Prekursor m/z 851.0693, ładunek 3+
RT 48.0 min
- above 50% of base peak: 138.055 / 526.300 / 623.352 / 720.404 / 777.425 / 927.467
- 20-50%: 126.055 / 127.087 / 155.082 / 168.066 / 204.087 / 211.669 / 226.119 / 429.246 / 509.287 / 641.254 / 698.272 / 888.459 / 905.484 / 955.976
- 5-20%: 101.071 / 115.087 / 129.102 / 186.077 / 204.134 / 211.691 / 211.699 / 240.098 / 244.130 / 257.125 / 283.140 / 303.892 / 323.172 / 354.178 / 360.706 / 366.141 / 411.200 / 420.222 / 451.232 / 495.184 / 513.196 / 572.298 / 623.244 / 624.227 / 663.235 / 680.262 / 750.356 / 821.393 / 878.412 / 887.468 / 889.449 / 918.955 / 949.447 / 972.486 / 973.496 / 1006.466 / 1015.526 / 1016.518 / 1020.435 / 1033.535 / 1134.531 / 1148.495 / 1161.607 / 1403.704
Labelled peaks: {"y2 +GK": 204.134, "y4 +PQ": 429.246, "y5 +P": 526.300, "y6 +P": 623.352, "y7 +P": 720.404, "y7²⁺": 360.706, "y8 +G": 777.425, "y9 +Q": 905.484, "y10 +Q": 1033.535, "y11 +Q": 1161.607, "y14 +GGQ": 1403.704, "y18²⁺": 927.467, "y19²⁺ +G": 955.976, "b5": 513.196, "b6 +Q": 641.254, "b7 +G": 698.272, "b10 +PPQ": 1020.435, "b11 +Q": 1148.495, "y1-H2O": 129.102, "y9-NH3": 888.459, "y10-NH3": 1016.518, "y18-NH3²⁺": 918.955, "b5-H2O": 495.184, "b6-H2O": 623.244, "b6-NH3": 624.227, "b7-H2O": 680.262, "internal GP-CO": 127.087, "internal GP": 155.082, "internal PQ": 226.119, "internal QQ": 257.125, "internal GPQ": 283.140, "internal PPQ": 323.172, "internal PQQ": 354.178, "internal GPQQ": 411.200, "internal PPPQ": 420.222, "internal PPQQ": 451.232, "Imm-Q": 101.071}
Sequence: DDGPQQGPPQQGGQQQQGPPPPQGK
ID confidence: very strong
Modified residues: none
Chemical formula: C106H163N35O39
Calculated mass: 2550.1847 Da
Error: +0.5 ppm
Bond coverage: 14 of 24

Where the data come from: The sample originates from Homo sapiens. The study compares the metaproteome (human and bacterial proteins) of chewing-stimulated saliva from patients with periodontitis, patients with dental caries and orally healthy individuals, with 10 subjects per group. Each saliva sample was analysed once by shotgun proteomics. Experimental condition: material: stimulated saliva; extract: LysC and trypsin digest; method: nano-LC C18 reversed phase, Q Exactive HF, top12 DDA HCD. The fragmentation method was HCD.